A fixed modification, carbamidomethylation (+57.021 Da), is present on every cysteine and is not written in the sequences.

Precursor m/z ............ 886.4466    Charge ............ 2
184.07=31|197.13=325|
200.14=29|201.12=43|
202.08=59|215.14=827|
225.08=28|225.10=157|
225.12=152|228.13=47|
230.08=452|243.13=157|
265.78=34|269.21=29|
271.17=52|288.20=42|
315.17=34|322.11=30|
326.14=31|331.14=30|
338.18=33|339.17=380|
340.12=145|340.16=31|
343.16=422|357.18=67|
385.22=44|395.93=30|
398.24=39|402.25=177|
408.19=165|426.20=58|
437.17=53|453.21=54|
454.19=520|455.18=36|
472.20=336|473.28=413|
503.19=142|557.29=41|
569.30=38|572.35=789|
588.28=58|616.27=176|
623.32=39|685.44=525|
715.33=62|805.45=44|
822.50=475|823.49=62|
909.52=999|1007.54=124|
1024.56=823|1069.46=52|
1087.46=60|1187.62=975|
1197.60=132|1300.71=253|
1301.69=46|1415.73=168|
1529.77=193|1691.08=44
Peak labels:
  288.20 y2 +LR
  402.25 y3 +N
  473.28 y4 +A
  572.35 y5 +V
  685.44 y6 +I
  822.50 y7 +H
  909.52 y8 +S
  1024.56 y9 +D
  1187.62 y10 +Y
  1300.71 y11 +L
  1415.73 y12 +D
  1529.77 y13 +N
  243.13 b2 +EI
  357.18 b3 +N
  472.20 b4 +D
  1087.46 b9
  271.17 y2-NH3
  385.22 y3-NH3
  1007.54 y9-NH3
  225.12 b2-H2O
  339.17 b3-H2O
  454.19 b4-H2O
  455.18 b4-NH3
  1069.46 b9-H2O
  215.14 a2
  200.14 int IN-CO
  202.08 int ND-CO
  225.10 int SH
  228.13 int IN
  230.08 int ND
  322.11 int DSH-H2O
  338.18 int SHI
  340.12 int DSH
  343.16 int IND
  398.24 int IVAN
  453.21 int DSHI
  503.19 int YDSH
Match: EINDLYDSHIVANLR
Assignment confidence: fairly confident, 90%
PTMs: none; Calculated mass: 1770.8901 Da; Precursor error: -6.4 ppm; Intensity explained: 86%; Bonds covered: 12 of 14; Taxon: Leishmania mexicana; Measured neutral mass: 1770.879 Da; Stretches of unproven order: E1-I2, L14-R15

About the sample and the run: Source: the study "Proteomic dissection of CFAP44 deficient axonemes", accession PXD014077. Material from Leishmania mexicana MHOM/GT/2001/U1103 was analysed. Conditions of this sample: strain: MHOM/GT/2001/U1103 Cas9 T7; material: flagellar skeletons (axonemes) of promastigotes; genotype: parental (Cas9 T7); extract: detergent- and salt-insoluble flagellar skeleton fraction. Proteolysis: trypsin. Instrument: Q Exactive, HCD.